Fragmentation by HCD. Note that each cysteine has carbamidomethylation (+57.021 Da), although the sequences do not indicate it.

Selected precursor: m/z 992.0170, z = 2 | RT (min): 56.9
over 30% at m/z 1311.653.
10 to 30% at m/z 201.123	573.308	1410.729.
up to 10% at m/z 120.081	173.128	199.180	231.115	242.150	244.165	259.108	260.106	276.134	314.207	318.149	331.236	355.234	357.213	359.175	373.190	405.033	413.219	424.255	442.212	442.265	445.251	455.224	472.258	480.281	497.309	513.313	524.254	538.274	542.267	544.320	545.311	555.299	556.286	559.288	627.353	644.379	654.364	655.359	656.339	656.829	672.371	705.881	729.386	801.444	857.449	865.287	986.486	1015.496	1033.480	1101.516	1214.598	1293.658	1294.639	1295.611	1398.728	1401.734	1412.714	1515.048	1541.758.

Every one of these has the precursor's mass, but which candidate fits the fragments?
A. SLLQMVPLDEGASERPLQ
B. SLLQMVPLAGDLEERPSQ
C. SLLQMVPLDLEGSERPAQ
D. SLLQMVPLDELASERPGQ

A.

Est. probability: 99%
Ion assignments: 173.128 a2+, 201.123 b2+, 231.115 internal-MV, 242.150 y2-H2O+, 260.106 internal-QM, 314.207 b3+, 355.234 internal-LLQ, 357.213 y3+, 359.175 internal-QMV, 373.190 internal-LQM, 424.255 b4-H2O+, 442.265 b4+, 472.258 internal-LQMV, 513.313 y4+, 545.311 a5+, 555.299 b5-H2O+, 556.286 b5-NH3+, 573.308 b5+, 644.379 a6+, 654.364 b6-H2O+, 656.339 y12++, 672.371 b6+, 729.386 y6+, 857.449 y8+, 986.486 y9+, 1101.516 y10+, 1214.598 y11+, 1293.658 y12-H2O+, 1294.639 y12-NH3+, 1311.653 y12+, 1410.729 y13+, 1541.758 y14+